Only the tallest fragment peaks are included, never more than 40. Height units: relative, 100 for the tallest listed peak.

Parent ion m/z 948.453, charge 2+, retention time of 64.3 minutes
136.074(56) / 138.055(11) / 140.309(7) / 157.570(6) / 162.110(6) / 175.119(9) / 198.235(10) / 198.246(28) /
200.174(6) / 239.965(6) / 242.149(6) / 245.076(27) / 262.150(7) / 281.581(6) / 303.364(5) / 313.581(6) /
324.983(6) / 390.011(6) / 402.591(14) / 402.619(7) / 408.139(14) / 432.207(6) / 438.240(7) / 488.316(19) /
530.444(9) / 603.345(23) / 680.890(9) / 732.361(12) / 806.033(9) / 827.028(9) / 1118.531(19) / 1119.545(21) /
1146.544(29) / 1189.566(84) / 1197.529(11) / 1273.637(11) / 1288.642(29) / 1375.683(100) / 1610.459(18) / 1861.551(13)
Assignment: EDYISVANNTADDIISR, 0.99
Chemical formula: C79H126N22O32 | Bond coverage: 10 of 16 | Source protein: NADH dehydrogenase [ubiquinone] 1 alpha subcomplex subunit 2 (G4VFB4) | Position in protein: 66-82 | Taxon: Schistosoma mansoni | Order not shown by the fragments: E1-D2, N8-D12
Labelled peaks: 1375.683 -> y(13) | 1189.566 -> y(11) | 136.074 -> Imm-Y | 1288.642 -> y(12) | 245.076 -> b(2) | 603.345 -> y(5) | 488.316 -> y(4) | 1118.531 -> y(10) | 408.139 -> b(3) | 175.119 -> y(1) | 262.150 -> y(2)

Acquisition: The sample was prepared from Schistosoma mansoni. Experimental condition: material: esophageal fragment of adult worm; time: adult, 45 days after mouse infection. The protein sample was treated with trypsin for digestion. The data come from Q Exactive HF.